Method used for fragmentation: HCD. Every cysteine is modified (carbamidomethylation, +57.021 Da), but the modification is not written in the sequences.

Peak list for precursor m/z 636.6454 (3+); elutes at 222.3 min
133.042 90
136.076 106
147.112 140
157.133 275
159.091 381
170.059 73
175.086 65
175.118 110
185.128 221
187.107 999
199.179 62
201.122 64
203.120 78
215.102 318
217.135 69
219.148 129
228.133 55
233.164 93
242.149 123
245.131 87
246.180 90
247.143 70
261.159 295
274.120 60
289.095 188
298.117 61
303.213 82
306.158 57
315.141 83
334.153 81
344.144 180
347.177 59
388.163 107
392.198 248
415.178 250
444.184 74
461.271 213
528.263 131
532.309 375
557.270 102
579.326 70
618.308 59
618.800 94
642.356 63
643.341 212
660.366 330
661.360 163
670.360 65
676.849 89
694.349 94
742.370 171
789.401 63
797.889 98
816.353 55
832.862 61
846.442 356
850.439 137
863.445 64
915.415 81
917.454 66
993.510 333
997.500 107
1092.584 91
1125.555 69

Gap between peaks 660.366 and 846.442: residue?
The observed gap, 186.076, agrees with the residue mass of tryptophan (W), 186.079.

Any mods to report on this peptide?
Nope.

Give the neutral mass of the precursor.
Evaluating 3 × (m/z − 1.00728) gives 1906.914 Da.

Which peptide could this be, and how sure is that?
1. DVEALCQVFWQASQVK (0.99)

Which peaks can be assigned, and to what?
187.107 a2; 159.091 Imm-W; 532.309 y5; 846.442 y7; 993.510 y8; 660.366 y6; 215.102 b2; 157.133 int(AL-CO); 415.178 b4; 185.128 int(AL); 461.271 y4; 643.341 y6-NH3; 289.095 int(CQ); 344.144 b3; 147.112 y1; 528.263 b5; 219.148 int(VF-CO); 388.163 int(CQV); 1092.584 y9; 133.042 Imm-C(cam); 246.180 y2; 315.141 int(WQ); 334.153 int(FW); 915.415 b8; 247.143 int(VF); 642.356 y6-H2O; 274.120 int(LC); 306.158 int(FW-CO); 228.133 int(QV); 816.353 b7

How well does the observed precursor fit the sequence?
Calculation gives m/z 636.6489, hence an error of -5.4 ppm.

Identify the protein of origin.
Transketolase-like protein 1 (TKTL1, P51854), residues 191 to 206.

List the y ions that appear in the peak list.
y1, y2, y4, y5, y6, y7, y8 and y9.

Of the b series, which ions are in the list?
b2, b3, b4, b5, b7 and b8.